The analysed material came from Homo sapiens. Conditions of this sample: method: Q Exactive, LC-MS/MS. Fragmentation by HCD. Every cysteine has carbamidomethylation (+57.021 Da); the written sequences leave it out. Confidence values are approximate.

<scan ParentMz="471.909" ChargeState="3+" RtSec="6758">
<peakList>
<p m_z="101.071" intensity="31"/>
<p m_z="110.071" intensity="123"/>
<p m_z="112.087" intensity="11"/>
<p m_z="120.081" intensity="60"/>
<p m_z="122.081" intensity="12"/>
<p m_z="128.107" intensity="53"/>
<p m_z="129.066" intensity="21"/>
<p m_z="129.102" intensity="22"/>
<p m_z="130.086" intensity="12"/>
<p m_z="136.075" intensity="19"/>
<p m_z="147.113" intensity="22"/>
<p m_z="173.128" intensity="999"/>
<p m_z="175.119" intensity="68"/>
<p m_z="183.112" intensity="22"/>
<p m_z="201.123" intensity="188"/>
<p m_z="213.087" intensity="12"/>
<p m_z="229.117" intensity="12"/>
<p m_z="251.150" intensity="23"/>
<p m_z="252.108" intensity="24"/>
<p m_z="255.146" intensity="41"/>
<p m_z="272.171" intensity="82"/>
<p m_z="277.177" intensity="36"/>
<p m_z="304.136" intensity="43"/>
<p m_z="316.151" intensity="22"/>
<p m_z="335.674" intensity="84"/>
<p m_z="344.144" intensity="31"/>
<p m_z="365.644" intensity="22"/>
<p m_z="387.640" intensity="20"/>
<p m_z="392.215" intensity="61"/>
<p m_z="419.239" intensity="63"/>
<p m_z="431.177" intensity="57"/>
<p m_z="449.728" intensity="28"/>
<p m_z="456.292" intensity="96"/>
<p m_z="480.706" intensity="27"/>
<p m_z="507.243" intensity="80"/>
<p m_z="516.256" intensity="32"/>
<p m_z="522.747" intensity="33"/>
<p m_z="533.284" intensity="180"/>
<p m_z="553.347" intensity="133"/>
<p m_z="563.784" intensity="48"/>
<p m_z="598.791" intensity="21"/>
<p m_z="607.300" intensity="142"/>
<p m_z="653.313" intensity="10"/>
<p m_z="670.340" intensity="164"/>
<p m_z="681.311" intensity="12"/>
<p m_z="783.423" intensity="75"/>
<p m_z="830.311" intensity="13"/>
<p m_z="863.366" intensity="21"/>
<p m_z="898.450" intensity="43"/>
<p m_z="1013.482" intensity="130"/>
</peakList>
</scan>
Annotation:
y(1) +R: 175.119
y(2) +P: 272.171
y(3) +F: 419.239
y(4) +N: 533.284
y(5) +H: 670.340
y(5)²⁺: 335.674
y(6) +L: 783.423
y(6)²⁺: 392.215
y(7) +D: 898.450
y(7)²⁺: 449.728
y(8) +D: 1013.482
y(8)²⁺: 507.243
y(9)²⁺ +L: 563.784
y(10)²⁺ +S: 607.300
b(2) +SL: 201.123
y(2)-NH3: 255.146
y(4)-NH3: 516.256
y(5)-NH3: 653.313
y(10)-NH3²⁺: 598.791
b(2)-H2O: 183.112
a(2): 173.128
LD internal: 229.117
LH internal: 251.150
HN internal: 252.108
SLD internal: 316.151
LDD internal: 344.144
SLDD internal: 431.177
immonium H: 110.071
immonium R-NH3: 112.087
immonium F: 120.081
Likeliest peptide: SLSLDDLHNFPR
Est. probability: 99%
Explained intensity: 82%; Bond coverage: 10 of 11; Protein's organism: Homo sapiens; Observed mass: 1412.705 Da